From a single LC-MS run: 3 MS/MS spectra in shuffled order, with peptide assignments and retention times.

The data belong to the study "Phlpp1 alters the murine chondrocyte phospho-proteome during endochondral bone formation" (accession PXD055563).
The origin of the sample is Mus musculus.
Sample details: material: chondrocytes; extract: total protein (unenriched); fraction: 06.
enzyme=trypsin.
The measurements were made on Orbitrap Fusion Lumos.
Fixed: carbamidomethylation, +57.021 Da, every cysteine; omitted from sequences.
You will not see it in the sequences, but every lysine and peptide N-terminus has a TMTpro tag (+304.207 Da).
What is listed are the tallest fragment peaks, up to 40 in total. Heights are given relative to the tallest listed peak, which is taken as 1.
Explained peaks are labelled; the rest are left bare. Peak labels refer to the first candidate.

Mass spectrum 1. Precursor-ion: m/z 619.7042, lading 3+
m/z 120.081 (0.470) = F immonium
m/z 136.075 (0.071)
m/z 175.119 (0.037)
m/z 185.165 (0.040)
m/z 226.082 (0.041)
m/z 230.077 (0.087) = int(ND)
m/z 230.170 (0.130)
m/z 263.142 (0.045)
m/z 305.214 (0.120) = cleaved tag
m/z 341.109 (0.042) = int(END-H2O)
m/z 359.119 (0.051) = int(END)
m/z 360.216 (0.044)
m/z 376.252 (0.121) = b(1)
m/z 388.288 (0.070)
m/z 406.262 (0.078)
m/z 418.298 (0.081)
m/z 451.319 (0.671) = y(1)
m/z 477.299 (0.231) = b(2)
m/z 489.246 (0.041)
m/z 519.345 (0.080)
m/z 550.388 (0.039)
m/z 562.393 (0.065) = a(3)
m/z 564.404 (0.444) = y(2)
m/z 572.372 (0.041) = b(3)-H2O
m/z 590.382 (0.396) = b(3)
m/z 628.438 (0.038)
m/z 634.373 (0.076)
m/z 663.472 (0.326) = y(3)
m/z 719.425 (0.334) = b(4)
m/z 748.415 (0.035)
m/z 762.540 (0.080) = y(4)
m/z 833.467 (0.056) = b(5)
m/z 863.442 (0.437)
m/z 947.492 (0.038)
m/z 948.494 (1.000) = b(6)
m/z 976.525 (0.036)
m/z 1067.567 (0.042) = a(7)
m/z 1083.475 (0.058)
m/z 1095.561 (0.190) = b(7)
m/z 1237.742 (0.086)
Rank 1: ATLENDFVVLK
Certainty: 0.99
RT: 103.5 min

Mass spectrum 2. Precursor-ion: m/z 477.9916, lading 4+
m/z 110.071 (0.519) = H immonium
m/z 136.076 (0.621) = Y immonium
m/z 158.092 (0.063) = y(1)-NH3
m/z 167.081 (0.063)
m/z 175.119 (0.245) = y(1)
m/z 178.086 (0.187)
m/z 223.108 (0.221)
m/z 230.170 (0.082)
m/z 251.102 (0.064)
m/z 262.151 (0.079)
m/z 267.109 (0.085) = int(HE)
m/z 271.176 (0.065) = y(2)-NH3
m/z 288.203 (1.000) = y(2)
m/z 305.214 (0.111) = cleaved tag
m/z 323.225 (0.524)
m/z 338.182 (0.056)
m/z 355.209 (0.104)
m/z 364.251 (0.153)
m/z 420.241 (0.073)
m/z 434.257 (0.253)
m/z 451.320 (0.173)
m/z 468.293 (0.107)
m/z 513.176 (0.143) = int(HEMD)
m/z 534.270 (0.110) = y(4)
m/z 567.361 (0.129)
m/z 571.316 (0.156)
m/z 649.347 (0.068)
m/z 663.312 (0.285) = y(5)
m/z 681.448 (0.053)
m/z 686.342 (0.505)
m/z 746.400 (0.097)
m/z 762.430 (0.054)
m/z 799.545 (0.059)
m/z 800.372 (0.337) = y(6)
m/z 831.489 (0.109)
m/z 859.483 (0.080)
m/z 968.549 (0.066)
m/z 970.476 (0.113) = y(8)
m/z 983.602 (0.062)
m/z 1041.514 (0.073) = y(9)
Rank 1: YSPSEAGLHEMDIR
Certainty: 0.99
RT: 55.2 min

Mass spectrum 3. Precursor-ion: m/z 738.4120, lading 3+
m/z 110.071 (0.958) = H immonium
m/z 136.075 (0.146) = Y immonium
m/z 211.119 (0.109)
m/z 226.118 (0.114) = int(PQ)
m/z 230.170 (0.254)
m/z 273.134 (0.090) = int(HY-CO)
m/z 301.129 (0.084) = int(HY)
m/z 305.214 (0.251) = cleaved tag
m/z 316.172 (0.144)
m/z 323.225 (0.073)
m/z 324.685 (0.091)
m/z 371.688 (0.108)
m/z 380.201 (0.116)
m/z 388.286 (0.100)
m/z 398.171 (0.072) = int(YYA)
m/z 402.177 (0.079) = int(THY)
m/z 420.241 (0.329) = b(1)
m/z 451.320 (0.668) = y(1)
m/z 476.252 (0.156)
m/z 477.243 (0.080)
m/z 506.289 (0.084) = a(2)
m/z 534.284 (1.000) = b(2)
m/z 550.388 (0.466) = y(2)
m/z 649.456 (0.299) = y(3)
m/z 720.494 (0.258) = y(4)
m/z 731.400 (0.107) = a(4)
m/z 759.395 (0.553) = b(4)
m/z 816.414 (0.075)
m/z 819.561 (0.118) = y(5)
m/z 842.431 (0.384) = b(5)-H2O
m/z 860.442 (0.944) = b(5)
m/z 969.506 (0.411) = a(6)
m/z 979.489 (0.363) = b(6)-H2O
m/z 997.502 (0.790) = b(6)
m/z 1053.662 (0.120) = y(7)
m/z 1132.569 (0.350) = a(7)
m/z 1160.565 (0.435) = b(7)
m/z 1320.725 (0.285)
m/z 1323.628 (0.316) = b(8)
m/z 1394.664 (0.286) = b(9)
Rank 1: DNPQTHYYAVAVVK
Certainty: 0.99
RT: 71.3 min